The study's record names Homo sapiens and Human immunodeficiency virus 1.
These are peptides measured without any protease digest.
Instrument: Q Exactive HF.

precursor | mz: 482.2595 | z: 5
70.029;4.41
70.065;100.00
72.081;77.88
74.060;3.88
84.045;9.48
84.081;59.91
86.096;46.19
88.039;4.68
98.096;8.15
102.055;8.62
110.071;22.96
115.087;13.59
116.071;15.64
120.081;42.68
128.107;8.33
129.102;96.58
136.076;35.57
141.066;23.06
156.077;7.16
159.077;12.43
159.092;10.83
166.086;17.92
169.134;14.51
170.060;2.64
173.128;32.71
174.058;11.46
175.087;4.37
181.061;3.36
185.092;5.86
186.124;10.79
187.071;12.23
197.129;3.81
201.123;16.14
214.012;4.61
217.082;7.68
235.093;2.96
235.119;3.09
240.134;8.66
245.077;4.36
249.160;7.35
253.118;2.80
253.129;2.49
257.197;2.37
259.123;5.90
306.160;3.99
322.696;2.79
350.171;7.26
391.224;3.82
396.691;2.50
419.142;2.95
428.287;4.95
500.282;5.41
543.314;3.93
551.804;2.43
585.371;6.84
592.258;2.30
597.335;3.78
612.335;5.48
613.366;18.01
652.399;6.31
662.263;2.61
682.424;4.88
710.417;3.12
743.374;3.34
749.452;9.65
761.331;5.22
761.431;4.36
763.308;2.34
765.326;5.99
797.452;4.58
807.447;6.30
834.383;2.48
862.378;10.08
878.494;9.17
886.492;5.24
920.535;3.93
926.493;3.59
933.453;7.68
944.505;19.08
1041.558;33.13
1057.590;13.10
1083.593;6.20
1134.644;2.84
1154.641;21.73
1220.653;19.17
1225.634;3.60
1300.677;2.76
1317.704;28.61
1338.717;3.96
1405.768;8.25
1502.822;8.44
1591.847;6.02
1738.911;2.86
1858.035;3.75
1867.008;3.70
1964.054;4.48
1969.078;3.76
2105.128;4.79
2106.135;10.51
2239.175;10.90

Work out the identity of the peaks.
116.071 (y1) | 253.129 (y2) | 749.452 (y6) | 878.494 (y7) | 1041.558 (y8) | 1154.641 (y9) | 1317.704 (y10) | 1502.822 (y12) | 1964.054 (y15) | 187.071 (b2) | 235.119 (y2-H2O) | 1300.677 (y10-NH3) | 159.077 (a2) | 70.065 (P immonium) | 84.045 (E-H2O immonium) | 84.081 (K-NH3 immonium) | 86.096 (L/I immonium) | 88.039 (D immonium) | 102.055 (E immonium) | 110.071 (H immonium) | 120.081 (F immonium) | 136.076 (Y immonium) | 159.092 (W immonium)

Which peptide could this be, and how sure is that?
  ADEKKFWGKYLYEIARRHP [near certain, 99%]

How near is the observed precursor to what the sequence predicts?
Calc. m/z 482.2592, error +0.6 ppm.

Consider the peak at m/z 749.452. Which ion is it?
The signal at m/z 749.452 is annotated y6: the last 6 residues (IARRHP), charge 1+.

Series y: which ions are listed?
y1, y2, y6, y7, y8, y9, y10, y12 and y15.

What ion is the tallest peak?
What appears at m/z 70.065 is P immonium, namely the immonium ion of proline.